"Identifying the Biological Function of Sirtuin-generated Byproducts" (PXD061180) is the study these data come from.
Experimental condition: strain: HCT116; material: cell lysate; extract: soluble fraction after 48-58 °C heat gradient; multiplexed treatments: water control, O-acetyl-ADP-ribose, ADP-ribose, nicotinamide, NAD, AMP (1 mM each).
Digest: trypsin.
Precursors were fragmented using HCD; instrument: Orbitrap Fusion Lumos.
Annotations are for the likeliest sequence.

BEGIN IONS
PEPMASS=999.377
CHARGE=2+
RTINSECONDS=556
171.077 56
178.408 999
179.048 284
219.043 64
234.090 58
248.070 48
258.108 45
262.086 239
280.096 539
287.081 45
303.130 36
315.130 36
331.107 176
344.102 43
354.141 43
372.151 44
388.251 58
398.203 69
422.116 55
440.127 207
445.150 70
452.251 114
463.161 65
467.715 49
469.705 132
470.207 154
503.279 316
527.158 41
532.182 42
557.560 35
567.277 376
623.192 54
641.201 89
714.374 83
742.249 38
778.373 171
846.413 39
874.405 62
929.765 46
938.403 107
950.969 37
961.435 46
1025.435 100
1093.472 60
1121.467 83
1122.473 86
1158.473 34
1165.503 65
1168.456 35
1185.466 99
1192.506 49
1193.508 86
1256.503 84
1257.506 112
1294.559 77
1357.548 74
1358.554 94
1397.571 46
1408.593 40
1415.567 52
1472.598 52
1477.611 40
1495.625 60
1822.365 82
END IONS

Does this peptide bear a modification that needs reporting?
Yep: a TMTpro tag on the N-terminus, oxidation on M1, carbamidomethylation on C5, carbamidomethylation on C7, carbamidomethylation on C13 and carbamidomethylation on C15.

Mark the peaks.
y1+ +C(+57.02) = 179.048, y2+ +T = 280.096, y3+ +C(+57.02) = 440.127, y4+ +S = 527.158, y6+ +GG = 641.201, y7+ +T = 742.249, b1+ +(+304.21)-M(+15.99) = 452.251, b2+ +D = 567.277, b4+ +PN = 778.373, b5+ +C(+57.02) = 938.403, b6+ +S = 1025.435, b7+ +C(+57.02) = 1185.466, b8+ +A = 1256.503, b9+ +T = 1357.548, y2-H2O+ = 262.086, y3-H2O+ = 422.116, y6-H2O+ = 623.192, b2-CH4SO+ = 503.279, b4-CH4SO+ = 714.374, b5-CH4SO+ = 874.405, b6-CH4SO+ = 961.435, b7-CH4SO+ = 1121.467, b8-CH4SO+ = 1192.506, int C(+57.02)S = 248.070, int TGGS = 303.130, b7-CH4SO+ M+1 = 1122.473, b8+ M+1 = 1257.506, b9+ M+1 = 1358.554

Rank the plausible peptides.
(+304.21)-M(+15.99)DPNC(+57.02)SC(+57.02)ATGGSC(+57.02)TC(+57.02) [99%]

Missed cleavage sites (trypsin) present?
No, none.